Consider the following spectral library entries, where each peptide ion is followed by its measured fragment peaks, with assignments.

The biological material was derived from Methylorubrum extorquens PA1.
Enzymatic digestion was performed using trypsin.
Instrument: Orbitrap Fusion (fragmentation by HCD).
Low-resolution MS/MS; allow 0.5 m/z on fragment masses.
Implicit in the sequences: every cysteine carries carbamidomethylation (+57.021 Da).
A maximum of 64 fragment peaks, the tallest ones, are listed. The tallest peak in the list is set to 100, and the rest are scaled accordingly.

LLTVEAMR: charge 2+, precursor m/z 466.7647
115.26 3
120.16 7
129.24 11
136.19 4
143.14 11
155.16 4
157.02 4
157.95 4
159.07 4
169.11 5
173.17 16
175.11 19 y1
183.18 7
197.21 10
199.14 86 a2
200.16 7
201.10 6
215.32 6
227.19 27 b2
235.15 4
242.17 4
246.08 6
302.11 4
303.20 6 y5 2+
306.28 3 y2
310.22 8 b3-H2O
318.24 5
327.14 3
328.28 6 b3
336.98 4
360.15 3 y3-NH3
368.78 4
377.16 23 y3
381.06 7
401.16 15
415.18 11
436.20 3
446.20 4
449.63 5
457.90 15 precursor-H2O 2+
464.34 3
472.25 4
486.85 5
487.86 4
489.03 4
506.26 37 y4
507.30 4 y4 13C
510.18 3
548.15 5
605.40 32 y5
606.25 4 y5 13C
615.94 3
626.27 4
634.31 4
635.42 11
649.29 5
662.36 3
691.44 11
692.32 3
706.39 100 y6
707.48 28 y6 13C
716.41 18
801.54 5 y7-H2O
819.42 11 y7
Estimated confidence: 0.99